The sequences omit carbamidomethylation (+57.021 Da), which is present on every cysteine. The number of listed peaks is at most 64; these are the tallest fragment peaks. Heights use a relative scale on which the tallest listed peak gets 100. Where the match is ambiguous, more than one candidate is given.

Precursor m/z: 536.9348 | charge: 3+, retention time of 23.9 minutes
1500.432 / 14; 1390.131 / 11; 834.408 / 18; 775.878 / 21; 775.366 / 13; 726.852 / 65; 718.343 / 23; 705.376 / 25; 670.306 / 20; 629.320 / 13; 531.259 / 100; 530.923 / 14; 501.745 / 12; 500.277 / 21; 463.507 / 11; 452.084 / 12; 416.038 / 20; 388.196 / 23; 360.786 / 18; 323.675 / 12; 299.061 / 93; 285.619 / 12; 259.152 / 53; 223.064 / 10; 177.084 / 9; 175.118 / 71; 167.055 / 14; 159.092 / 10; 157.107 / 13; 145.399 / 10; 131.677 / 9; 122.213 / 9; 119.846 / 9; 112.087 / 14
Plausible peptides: {"RLYGTNEEEWRR": "99%"}
Mods: none
Chemical formula: C69H105N23O22
Mass error: +1.3 ppm
Explained intensity: 62%
Cleavages seen: 7 of 11
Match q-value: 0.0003
Protein: Procathepsin L (Ctsl, P07154)
Residues: 38-49
Protein's organism: Rattus norvegicus
Neutral mass: 1607.783 Da
Residues the ladder does not order: Y3-N6, W10-R11
Assigned peaks: 112.087 (immonium R-NH3), 157.107 (y1-H2O+), 159.092 (immonium W), 175.118 (y1+), 259.152 (y3++), 323.675 (y4++), 388.196 (y5++), 500.277 (y3-NH3+), 530.923 (precursor-H2O+++), 531.259 (precursor-NH3+++), 629.320 (y4-NH3+), 670.306 (y10++), 705.376 (b6+), 718.343 (y11-NH3++), 726.852 (y11++), 834.408 (b7+)

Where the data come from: The origin of the sample is Rattus norvegicus. enzyme=trypsin. For these measurements the instrument was Q Exactive.